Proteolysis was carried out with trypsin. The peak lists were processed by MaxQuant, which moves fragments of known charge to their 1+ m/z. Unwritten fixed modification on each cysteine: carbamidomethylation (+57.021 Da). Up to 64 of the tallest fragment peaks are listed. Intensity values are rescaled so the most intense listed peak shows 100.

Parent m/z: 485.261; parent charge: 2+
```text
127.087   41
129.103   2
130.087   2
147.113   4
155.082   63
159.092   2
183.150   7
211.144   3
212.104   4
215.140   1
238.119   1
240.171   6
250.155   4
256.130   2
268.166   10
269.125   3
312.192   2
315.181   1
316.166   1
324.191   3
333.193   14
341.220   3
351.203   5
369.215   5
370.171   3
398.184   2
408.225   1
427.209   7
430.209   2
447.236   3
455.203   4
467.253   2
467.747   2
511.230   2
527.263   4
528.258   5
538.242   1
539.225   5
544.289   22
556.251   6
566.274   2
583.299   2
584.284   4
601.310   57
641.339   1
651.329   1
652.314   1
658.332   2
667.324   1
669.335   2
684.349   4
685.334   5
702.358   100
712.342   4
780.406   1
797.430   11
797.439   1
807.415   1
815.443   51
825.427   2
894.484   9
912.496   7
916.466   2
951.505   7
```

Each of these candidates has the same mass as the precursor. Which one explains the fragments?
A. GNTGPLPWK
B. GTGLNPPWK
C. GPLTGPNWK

The answer is C. Matched fragment ions of the b and y series: 3 for A, 4 for B and 12 for C.

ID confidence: almost certain, 99%
Explained peaks: y1 +K 147.113, y2 +W 333.193, y3 +N 447.236, y4 +P 544.289, y5 +G 601.310, y6 +T 702.358, y7 +L 815.443, y7 2+ 408.225, y8 +P 912.496, b2 +GP 155.082, b3 +L 268.166, b4 +T 369.215, y1-H2O 129.103, y1-NH3 130.087, y2-H2O 315.181, y2-NH3 316.166, y3-NH3 430.209, y4-NH3 527.263, y5-NH3 584.284, y6-H2O 684.349, y6-NH3 685.334, y7-H2O 797.430, y8-H2O 894.484, b3-H2O 250.155, b4-H2O 351.203, a2 127.087, a3 240.171, a4 341.220, internal PL-CO 183.150, internal PL 211.144, internal PN 212.104, internal LT 215.140, internal TGP-H2O 238.119, internal TGP 256.130, internal GPN 269.125, internal PLT 312.192, internal TGPN 370.171, internal PNW 398.184, internal GPNW 455.203, imm(W) 159.092